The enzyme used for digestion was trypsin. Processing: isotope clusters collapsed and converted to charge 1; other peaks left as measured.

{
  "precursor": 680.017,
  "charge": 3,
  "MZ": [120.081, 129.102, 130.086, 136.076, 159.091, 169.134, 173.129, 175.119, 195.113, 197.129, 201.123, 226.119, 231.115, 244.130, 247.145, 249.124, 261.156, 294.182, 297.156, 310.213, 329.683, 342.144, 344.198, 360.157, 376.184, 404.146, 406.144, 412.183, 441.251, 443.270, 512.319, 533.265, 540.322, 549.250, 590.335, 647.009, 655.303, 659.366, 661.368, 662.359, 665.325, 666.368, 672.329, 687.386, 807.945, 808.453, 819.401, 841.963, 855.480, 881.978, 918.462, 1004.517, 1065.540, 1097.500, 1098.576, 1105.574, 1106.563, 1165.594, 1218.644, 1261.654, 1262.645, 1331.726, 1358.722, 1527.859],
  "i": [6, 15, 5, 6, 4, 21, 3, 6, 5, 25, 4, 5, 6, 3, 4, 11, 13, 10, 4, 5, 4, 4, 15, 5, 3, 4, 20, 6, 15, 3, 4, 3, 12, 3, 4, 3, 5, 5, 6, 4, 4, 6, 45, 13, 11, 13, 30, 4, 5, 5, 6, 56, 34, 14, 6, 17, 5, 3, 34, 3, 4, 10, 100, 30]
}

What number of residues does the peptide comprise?
It has 17 residues.

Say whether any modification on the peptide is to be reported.
Yes. Present: oxidation on M3.

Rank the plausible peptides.
EFM(+15.99)SPVILTPNKVEFDR
Match confidence: 99%

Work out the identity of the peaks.
120.081,Imm-F
175.119,y1+
249.124,a2+
310.213,PVI internal
360.157,b3-CH4SO+
376.184,VEF internal
406.144,b3-H2O+
665.325,y5+
666.368,y11++
807.945,y14++
808.453,y14++ M+1
1004.517,y8+
1105.574,y9+
1218.644,y10+
1331.726,y11+
1527.859,y13+

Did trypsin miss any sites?
Yes: after K12 (1 in all).

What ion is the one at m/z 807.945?
That peak, m/z 807.945, is y14++: the last 14 residues (SPVILTPNKVEFDR), charge 2+.

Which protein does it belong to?
ATP-dependent (S)-NAD(P)H-hydrate dehydratase (LOC113500667, A0A7E5WAW3, Trichoplusia ni), residues 175 to 191.